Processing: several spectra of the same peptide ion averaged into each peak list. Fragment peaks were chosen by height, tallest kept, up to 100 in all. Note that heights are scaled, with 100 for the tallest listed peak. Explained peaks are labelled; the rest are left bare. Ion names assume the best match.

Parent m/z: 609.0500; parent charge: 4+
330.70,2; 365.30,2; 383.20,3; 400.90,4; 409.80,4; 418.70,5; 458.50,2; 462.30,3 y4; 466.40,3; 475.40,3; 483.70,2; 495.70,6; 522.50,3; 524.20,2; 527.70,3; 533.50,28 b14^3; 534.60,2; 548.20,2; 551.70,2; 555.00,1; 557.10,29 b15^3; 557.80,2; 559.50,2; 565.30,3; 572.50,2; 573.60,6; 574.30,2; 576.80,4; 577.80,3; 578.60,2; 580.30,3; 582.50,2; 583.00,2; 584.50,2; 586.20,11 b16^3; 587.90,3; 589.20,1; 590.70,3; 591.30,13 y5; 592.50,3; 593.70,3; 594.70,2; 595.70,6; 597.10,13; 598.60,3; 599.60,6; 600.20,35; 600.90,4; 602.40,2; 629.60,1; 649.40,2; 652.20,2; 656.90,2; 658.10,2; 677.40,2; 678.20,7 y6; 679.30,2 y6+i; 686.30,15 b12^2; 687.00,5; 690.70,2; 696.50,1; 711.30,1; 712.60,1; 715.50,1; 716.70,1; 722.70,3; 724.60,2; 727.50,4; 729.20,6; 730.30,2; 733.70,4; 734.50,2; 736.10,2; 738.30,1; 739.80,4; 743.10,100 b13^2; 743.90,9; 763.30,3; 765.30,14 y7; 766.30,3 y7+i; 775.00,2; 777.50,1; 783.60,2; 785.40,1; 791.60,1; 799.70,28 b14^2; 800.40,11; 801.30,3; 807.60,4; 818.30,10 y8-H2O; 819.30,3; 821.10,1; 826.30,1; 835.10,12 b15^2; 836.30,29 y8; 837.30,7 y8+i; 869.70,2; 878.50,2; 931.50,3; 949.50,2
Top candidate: LHVDLASDDKYNLIASSEDEAK
Certainty: 0.99
Molecular formula: C104H165N27O40
Calculated monoisotopic mass: 2432.1707 Da
Explained intensity: 53%
Cleavages seen: 7 of 21
From protein: Uncharacterized membrane protein C16E9.09c (SPBC16E9.09c, O14324)
Protein positions: 121-142
Residues the ladder does not order: L1-N12, D19-K22

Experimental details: Taxonomy: Schizosaccharomyces pombe. MS/MS fragmentation: CID. Low-resolution MS/MS; allow 0.5 m/z on fragment masses.